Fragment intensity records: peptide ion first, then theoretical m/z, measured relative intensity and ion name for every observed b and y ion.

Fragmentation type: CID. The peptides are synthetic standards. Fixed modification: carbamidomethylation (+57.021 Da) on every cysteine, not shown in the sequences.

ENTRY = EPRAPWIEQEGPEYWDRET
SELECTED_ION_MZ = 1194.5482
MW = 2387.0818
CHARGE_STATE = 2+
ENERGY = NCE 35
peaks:
	[383.20,0.01] "b3"
	[405.21,0.04] "y3"
	[454.24,0.01] "b4"
	[520.24,0.01] "y4"
	[551.29,0.01] "b5"
	[554.28,0.01] "b9++"
	[641.27,0.01] "y10++"
	[647.31,0.01] "b11++"
	[705.30,0.01] "y11++"
	[706.32,0.01] "y5"
	[737.37,0.01] "b6"
	[760.36,0.01] "b13++"
	[769.82,0.01] "y12++"
	[850.46,0.01] "b7"
	[869.38,0.03] "y6"
	[919.41,0.01] "y14++"
	[934.93,0.01] "b15++"
	[967.93,0.01] "y15++"
	[979.50,0.01] "b8"
	[992.45,0.01] "b16++"
	[998.42,0.01] "y7"
	[1003.45,0.01] "y16++"
	[1070.50,0.03] "b17++"
	[1081.50,0.10] "y17++"
	[1095.47,0.01] "y8"
	[1107.56,0.02] "b9"
	[1130.03,1.00] "y18++"
	[1135.02,0.03] "b18++"
	[1152.50,0.09] "y9"
	[1236.60,0.03] "b10"
	[1281.54,0.01] "y10"
	[1293.62,0.01] "b11"
	[1390.68,0.01] "b12"
	[1409.60,0.03] "y11"
	[1519.72,0.01] "b13"
	[1538.64,0.01] "y12"
	[1651.72,0.01] "y13"
	[1682.78,0.01] "b14"
	[1837.80,0.01] "y14"
	[1868.86,0.01] "b15"
	[1934.86,0.01] "y15"
	[1983.89,0.02] "b16"

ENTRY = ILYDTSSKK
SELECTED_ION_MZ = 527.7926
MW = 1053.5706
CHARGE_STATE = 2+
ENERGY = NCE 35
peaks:
	[225.14,0.01] "y4++"
	[227.18,0.20] "b2"
	[275.21,0.01] "y2"
	[275.66,0.01] "y5++"
	[333.18,0.01] "y6++"
	[362.24,0.01] "y3"
	[390.24,0.02] "b3"
	[414.71,0.25] "y7++"
	[449.27,0.04] "y4"
	[471.25,0.24] "y8++"
	[505.27,0.08] "b4"
	[550.32,0.14] "y5"
	[606.31,0.01] "b5"
	[665.35,0.18] "y6"
	[693.35,0.01] "b6"
	[780.38,0.01] "b7"
	[828.41,1.00] "y7"
	[908.47,0.02] "b8"
	[941.49,0.07] "y8"

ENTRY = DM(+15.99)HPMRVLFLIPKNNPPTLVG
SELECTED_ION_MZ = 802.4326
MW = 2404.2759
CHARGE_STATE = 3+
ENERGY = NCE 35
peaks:
	[249.09,0.01] "b4++"
	[263.07,0.01] "b2"
	[288.19,0.01] "y3"
	[389.24,0.01] "y4"
	[400.13,0.03] "b3"
	[442.20,0.01] "b7++"
	[470.27,0.02] "y9++"
	[486.29,0.02] "y5"
	[497.18,0.01] "b4"
	[498.74,0.03] "b8++"
	[518.79,0.09] "y10++"
	[572.28,0.09] "b9++"
	[575.33,0.02] "y11++"
	[583.34,0.09] "y6"
	[628.82,0.27] "b10++"
	[631.88,0.02] "y12++"
	[685.36,1.00] "b11++"
	[697.39,0.05] "y7"
	[705.41,0.02] "y13++"
	[733.89,0.11] "b12++"
	[761.95,0.04] "y14++"
	[784.32,0.23] "b6"
	[811.43,0.01] "y8"
	[811.49,0.01] "y15++"
	[854.95,0.01] "b14++"
	[883.39,0.01] "b7"
	[889.54,0.02] "y16++"
	[911.98,0.22] "b15++"
	[939.53,0.02] "y9"
	[960.50,0.03] "b16++"
	[996.48,0.02] "b8"
	[1003.58,0.01] "y18++"
	[1036.58,0.31] "y10"
	[1116.09,0.20] "b19++"
	[1143.54,0.02] "b9"
	[1145.63,0.02] "y20++"
	[1149.66,0.03] "y11"
	[1165.63,0.01] "b20++"
	[1256.63,0.02] "b10"
	[1262.75,0.01] "y12"
	[1369.71,0.04] "b11"
	[1409.82,0.01] "y13"

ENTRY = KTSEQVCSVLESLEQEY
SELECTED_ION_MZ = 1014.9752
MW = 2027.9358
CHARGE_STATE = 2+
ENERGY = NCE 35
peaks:
	[311.12,0.02] "y2"
	[317.18,0.01] "b3"
	[439.18,0.11] "y3"
	[446.22,0.04] "b4"
	[510.24,0.01] "b9++"
	[568.22,0.07] "y4"
	[574.28,0.08] "b5"
	[631.31,0.01] "b11++"
	[673.35,0.32] "b6"
	[681.31,0.09] "y5"
	[731.37,0.03] "b13++"
	[768.34,0.31] "y6"
	[795.89,0.07] "b14++"
	[833.38,0.37] "b7"
	[859.92,0.22] "b15++"
	[897.38,0.28] "y7"
	[920.41,0.18] "b8"
	[924.44,0.71] "b16++"
	[1019.48,0.14] "b9"
	[1109.54,0.08] "y9"
	[1132.57,0.70] "b10"
	[1196.57,0.10] "y10"
	[1261.61,1.00] "b11"
	[1348.64,0.24] "b12"
	[1356.60,0.22] "y11"
	[1455.67,0.07] "y12"
	[1461.73,0.47] "b13"
	[1583.73,0.04] "y13"
	[1590.77,0.43] "b14"
	[1712.77,0.01] "y14"
	[1718.83,0.07] "b15"
	[1799.80,0.02] "y15"
	[1847.87,0.01] "b16"
	[1900.85,0.01] "y16"

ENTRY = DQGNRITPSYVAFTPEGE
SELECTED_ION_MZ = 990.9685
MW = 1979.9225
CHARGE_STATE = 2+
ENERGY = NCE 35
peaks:
	[301.11,0.01] "b3"
	[334.12,0.01] "y3"
	[415.16,0.01] "b4"
	[431.18,0.76] "y4"
	[485.24,0.01] "b9++"
	[532.22,0.56] "y5"
	[571.26,0.03] "b5"
	[616.31,0.01] "b11++"
	[651.83,0.02] "b12++"
	[679.29,0.11] "y6"
	[684.34,0.10] "b6"
	[725.36,0.03] "b13++"
	[750.33,0.32] "y7"
	[775.88,0.11] "b14++"
	[783.89,0.01] "y14++"
	[785.39,0.60] "b7"
	[824.41,0.01] "b15++"
	[840.92,0.01] "y15++"
	[849.40,0.15] "y8"
	[869.43,0.06] "y16++"
	[882.44,0.01] "b8"
	[888.93,0.07] "b16++"
	[917.44,0.12] "b17++"
	[933.46,0.04] "y17++"
	[969.47,0.07] "b9"
	[1012.46,0.03] "y9"
	[1099.49,0.01] "y10"
	[1132.54,0.18] "b10"
	[1196.55,0.54] "y11"
	[1231.61,0.68] "b11"
	[1297.59,0.11] "y12"
	[1302.64,0.30] "b12"
	[1410.68,0.01] "y13"
	[1449.71,0.82] "b13"
	[1550.76,1.00] "b14"
	[1566.78,0.01] "y14"
	[1680.82,0.01] "y15"
	[1737.84,0.01] "y16"

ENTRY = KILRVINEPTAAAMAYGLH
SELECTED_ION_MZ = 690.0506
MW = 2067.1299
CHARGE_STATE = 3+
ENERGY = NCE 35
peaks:
	[242.19,0.02] "b2"
	[245.13,0.01] "y4++"
	[256.19,0.01] "b4++"
	[269.16,0.04] "y2"
	[326.18,0.14] "y3"
	[346.17,0.02] "y6++"
	[355.27,0.01] "b3"
	[362.27,0.03] "b6++"
	[417.20,0.01] "y8++"
	[419.29,0.05] "b7++"
	[452.72,0.05] "y9++"
	[483.81,0.32] "b8++"
	[489.25,0.47] "y4"
	[503.24,0.03] "y10++"
	[511.37,0.10] "b4"
	[532.33,0.31] "b9++"
	[551.77,0.48] "y11++"
	[560.28,0.63] "y5"
	[582.86,0.30] "b10++"
	[610.44,0.21] "b5"
	[616.29,0.05] "y12++"
	[618.38,0.92] "b11++"
	[653.90,0.68] "b12++"
	[673.31,0.14] "y13++"
	[691.32,0.03] "y6"
	[723.52,0.15] "b6"
	[729.86,0.01] "y14++"
	[754.93,0.61] "b14++"
	[762.36,1.00] "y7"
	[779.39,0.02] "y15++"
	[790.45,0.59] "b15++"
	[833.40,0.87] "y8"
	[837.57,0.18] "b7"
	[857.44,0.07] "y16++"
	[871.98,0.32] "b16++"
	[900.50,0.19] "b17++"
	[904.43,0.47] "y9"
	[913.98,0.42] "y17++"
	[957.04,0.68] "b18++"
	[966.61,0.76] "b8"
	[970.52,0.78] "y18++"
	[1005.48,0.18] "y10"
	[1063.66,0.02] "b9"
	[1102.54,0.31] "y11"
	[1164.71,0.02] "b10"
	[1231.58,0.02] "y12"
	[1235.75,0.01] "b11"
	[1306.78,0.01] "b12"
	[1345.62,0.01] "y13"
	[1377.82,0.01] "b13"
	[1458.70,0.01] "y14"
	[1508.86,0.01] "b14"
	[1557.77,0.01] "y15"
	[1579.90,0.01] "b15"
	[1826.96,0.01] "y17"

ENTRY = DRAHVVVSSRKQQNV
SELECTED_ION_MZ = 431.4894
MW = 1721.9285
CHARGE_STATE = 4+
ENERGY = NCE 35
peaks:
	[160.75,0.01] "b4+++"
	[172.09,0.01] "b3++"
	[193.77,0.01] "b5+++"
	[226.79,0.21] "b6+++"
	[232.13,0.03] "y2"
	[240.62,0.21] "b4++"
	[258.15,0.01] "y6+++"
	[272.14,0.02] "b2"
	[287.16,0.01] "y7+++"
	[290.15,0.39] "b5++"
	[308.67,0.01] "y5++"
	[316.17,0.01] "y8+++"
	[317.84,0.01] "b9+++"
	[339.69,0.30] "b6++"
	[343.17,0.04] "b3"
	[360.19,0.02] "y3"
	[369.87,0.08] "b10+++"
	[382.22,0.12] "y10+++"
	[386.72,0.11] "y6++"
	[389.22,0.20] "b7++"
	[415.24,0.20] "y11+++"
	[432.74,0.01] "b8++"
	[455.26,0.06] "b12+++"
	[460.93,0.06] "y12+++"
	[473.76,0.19] "y8++"
	[476.25,0.02] "b9++"
	[480.23,0.93] "b4"
	[484.61,0.02] "y13+++"
	[497.94,0.22] "b13+++"
	[523.29,1.00] "y9++"
	[536.64,0.53] "y14+++"
	[554.30,0.02] "b10++"
	[572.83,0.93] "y10++"
	[579.30,0.20] "b5"
	[616.34,0.01] "y5"
	[618.35,0.02] "b11++"
	[622.36,0.28] "y11++"
	[678.37,0.04] "b6"
	[682.38,0.01] "b12++"
	[726.41,0.01] "y13++"
	[746.41,0.01] "b13++"
	[772.44,0.01] "y6"
	[777.44,0.01] "b7"
	[803.43,0.01] "b14++"
	[859.47,0.01] "y7"
	[864.47,0.01] "b8"
	[946.51,0.01] "y8"
	[951.50,0.01] "b9"
	[1045.57,0.01] "y9"

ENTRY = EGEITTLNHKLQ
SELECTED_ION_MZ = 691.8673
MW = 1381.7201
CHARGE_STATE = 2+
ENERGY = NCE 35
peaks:
	[260.16,0.05] "y2"
	[316.11,0.17] "b3"
	[388.26,0.13] "y3"
	[427.25,0.02] "y7++"
	[429.20,0.06] "b4"
	[477.77,0.08] "y8++"
	[525.31,0.20] "y4"
	[530.25,0.04] "b5"
	[534.31,0.20] "y9++"
	[562.29,0.09] "b10++"
	[598.84,0.08] "y10++"
	[618.83,1.00] "b11++"
	[627.35,0.24] "y11++"
	[631.29,0.38] "b6"
	[639.36,0.30] "y5"
	[744.38,0.04] "b7"
	[752.44,0.36] "y6"
	[853.49,0.29] "y7"
	[858.42,0.03] "b8"
	[954.54,0.49] "y8"
	[995.48,0.15] "b9"
	[1067.62,0.08] "y9"
	[1123.57,0.18] "b10"
	[1196.66,0.01] "y10"
	[1236.66,0.06] "b11"

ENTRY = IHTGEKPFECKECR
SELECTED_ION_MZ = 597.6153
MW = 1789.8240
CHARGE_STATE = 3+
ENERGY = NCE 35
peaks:
	[175.12,0.01] "y1"
	[176.60,0.01] "b3++"
	[205.11,0.01] "b4++"
	[232.60,0.01] "y3++"
	[251.15,0.22] "b2"
	[269.63,0.01] "b5++"
	[296.65,0.01] "y4++"
	[333.68,0.01] "b6++"
	[335.15,0.11] "y2"
	[352.20,0.03] "b3"
	[376.66,0.06] "y5++"
	[382.21,0.01] "b7++"
	[409.22,0.01] "b4"
	[441.18,0.01] "y6++"
	[455.74,0.01] "b8++"
	[464.19,0.03] "y3"
	[514.72,0.01] "y7++"
	[520.26,0.02] "b9++"
	[538.26,0.02] "b5"
	[563.24,0.05] "y8++"
	[592.29,0.02] "y4"
	[600.28,0.01] "b10++"
	[627.29,0.05] "y9++"
	[664.33,0.01] "b11++"
	[666.36,0.01] "b6"
	[691.81,0.01] "y10++"
	[720.32,0.26] "y11++"
	[728.85,0.05] "b12++"
	[752.32,0.05] "y5"
	[770.85,1.00] "y12++"
	[808.86,0.01] "b13++"
	[839.38,0.01] "y13++"
	[881.36,0.01] "y6"
	[910.48,0.01] "b8"
	[1028.43,0.01] "y7"
	[1039.52,0.01] "b9"
	[1125.48,0.05] "y8"
	[1253.58,0.01] "y9"
	[1327.65,0.01] "b11"
	[1382.62,0.01] "y10"

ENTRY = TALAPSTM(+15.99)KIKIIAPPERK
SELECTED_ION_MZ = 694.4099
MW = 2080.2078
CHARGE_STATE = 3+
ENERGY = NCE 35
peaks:
	[265.16,0.01] "y4++"
	[286.18,0.08] "b3"
	[303.21,0.01] "y2"
	[313.68,0.01] "y5++"
	[349.20,0.01] "y6++"
	[357.21,0.06] "b4"
	[405.75,0.01] "y7++"
	[432.26,0.01] "y3"
	[454.27,0.01] "b5"
	[459.24,0.01] "b9++"
	[462.29,0.01] "y8++"
	[526.33,0.01] "y9++"
	[529.31,0.02] "y4"
	[541.30,0.01] "b6"
	[579.83,0.01] "b11++"
	[582.88,0.01] "y10++"
	[626.36,0.25] "y5"
	[636.37,0.05] "b12++"
	[642.35,0.02] "b7"
	[697.40,0.01] "y6"
	[720.44,0.01] "y12++"
	[728.43,0.07] "b14++"
	[776.96,0.01] "b15++"
	[789.38,0.02] "b8"
	[810.48,0.09] "y7"
	[814.48,0.03] "y14++"
	[825.49,0.01] "b16++"
	[863.01,1.00] "y15++"
	[890.01,0.03] "b17++"
	[898.53,0.23] "y16++"
	[917.48,0.01] "b9"
	[923.57,0.08] "y8"
	[955.07,0.17] "y17++"
	[968.06,0.02] "b18++"
	[990.59,0.01] "y18++"
	[1030.56,0.03] "b10"
	[1051.66,0.01] "y9"
	[1158.66,0.01] "b11"
	[1164.75,0.01] "y10"
	[1271.74,0.01] "b12"
	[1384.82,0.01] "b13"
	[1455.86,0.01] "b14"

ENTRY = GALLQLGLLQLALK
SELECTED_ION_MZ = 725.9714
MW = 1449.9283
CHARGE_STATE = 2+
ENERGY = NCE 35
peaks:
	[242.15,0.02] "b3"
	[260.20,0.04] "y2"
	[331.23,0.04] "y3"
	[355.23,0.02] "b4"
	[428.29,0.03] "y8++"
	[444.32,0.05] "y4"
	[483.29,0.05] "b5"
	[572.38,0.11] "y5"
	[596.38,0.15] "b6"
	[605.40,0.07] "y11++"
	[653.40,0.08] "b7"
	[661.94,0.13] "y12++"
	[685.46,0.22] "y6"
	[697.46,1.00] "y13++"
	[766.48,0.05] "b8"
	[798.54,0.07] "y7"
	[855.57,0.20] "y8"
	[879.57,0.09] "b9"
	[968.65,0.10] "y9"
	[1007.62,0.03] "b10"
	[1096.71,0.05] "y10"
	[1120.71,0.05] "b11"
	[1191.75,0.11] "b12"
	[1209.79,0.13] "y11"
	[1304.83,0.13] "b13"
	[1322.88,0.05] "y12"

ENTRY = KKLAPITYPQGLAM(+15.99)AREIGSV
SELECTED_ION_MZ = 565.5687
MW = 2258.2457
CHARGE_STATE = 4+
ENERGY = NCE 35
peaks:
	[180.13,0.01] "b5+++"
	[205.12,0.12] "y2"
	[221.16,0.01] "b4++"
	[251.51,0.01] "b7+++"
	[257.20,0.01] "b2"
	[262.14,0.20] "y3"
	[269.69,0.02] "b5++"
	[326.23,0.22] "b6++"
	[338.21,0.03] "b9+++"
	[366.21,0.03] "y7++"
	[370.28,0.02] "b3"
	[375.22,0.05] "y4"
	[376.76,0.24] "b7++"
	[380.90,0.03] "b10+++"
	[437.60,0.18] "b12+++"
	[441.32,0.11] "b4"
	[458.29,1.00] "b8++"
	[461.28,0.29] "b13+++"
	[475.24,0.15] "y9++"
	[504.27,0.06] "y5"
	[506.81,0.30] "b9++"
	[510.29,0.30] "b14+++"
	[533.97,0.14] "b15+++"
	[538.37,0.28] "b5"
	[560.29,0.01] "y11++"
	[570.84,0.10] "b10++"
	[599.35,0.17] "b11++"
	[624.32,0.06] "y12++"
	[651.46,0.15] "b6"
	[655.90,0.29] "b12++"
	[660.37,0.12] "y6"
	[672.85,0.18] "y13++"
	[691.41,0.16] "b13++"
	[714.73,0.26] "b20+++"
	[731.40,0.12] "y7"
	[752.50,0.16] "b7"
	[754.38,0.12] "y14++"
	[764.93,0.16] "b14++"
	[800.45,0.03] "b15++"
	[804.91,0.04] "y15++"
	[861.45,0.04] "y16++"
	[878.44,0.13] "y8"
	[878.50,0.13] "b16++"
	[915.57,0.45] "b8"
	[943.02,0.24] "b17++"
	[945.49,0.03] "y18++"
	[949.48,0.07] "y9"
	[999.56,0.01] "b18++"
	[1012.62,0.02] "b9"
	[1028.07,0.04] "b19++"
	[1062.56,0.01] "y10"
	[1071.59,0.01] "b20++"
	[1119.58,0.01] "y11"
	[1140.68,0.01] "b10"
	[1197.70,0.01] "b11"
	[1247.64,0.01] "y12"
	[1381.82,0.01] "b13"

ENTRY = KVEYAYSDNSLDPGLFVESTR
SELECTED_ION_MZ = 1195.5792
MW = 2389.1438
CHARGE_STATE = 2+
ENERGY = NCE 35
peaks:
	[357.21,0.01] "b3"
	[363.20,0.01] "y3"
	[492.24,0.02] "y4"
	[520.28,0.01] "b4"
	[579.26,0.01] "b10++"
	[591.31,0.04] "y5"
	[591.31,0.04] "b5"
	[617.33,0.01] "y11++"
	[693.31,0.01] "b12++"
	[738.38,0.05] "y6"
	[754.38,0.03] "b6"
	[770.35,0.01] "b14++"
	[775.38,0.01] "y14++"
	[818.89,0.01] "y15++"
	[841.41,0.01] "b7"
	[851.46,0.01] "y7"
	[900.43,0.01] "y16++"
	[900.43,0.01] "b16++"
	[908.48,0.01] "y8"
	[956.44,0.07] "b8"
	[1005.54,1.00] "y9"
	[1014.48,0.01] "b18++"
	[1017.48,0.01] "y18++"
	[1070.48,0.02] "b9"
	[1108.52,0.01] "b20++"
	[1120.56,0.09] "y10"
	[1131.53,0.01] "y20++"
	[1157.51,0.01] "b10"
	[1233.65,0.02] "y11"
	[1270.59,0.04] "b11"
	[1320.68,0.03] "y12"
	[1385.62,0.50] "b12"
	[1434.72,0.07] "y13"
	[1482.67,0.01] "b13"
	[1539.70,0.01] "b14"
	[1549.75,0.02] "y14"
	[1636.78,0.06] "y15"
	[1652.78,0.02] "b15"
	[1799.84,0.04] "y16"
	[1799.85,0.04] "b16"
	[1870.88,0.02] "y17"
	[1898.92,0.01] "b17"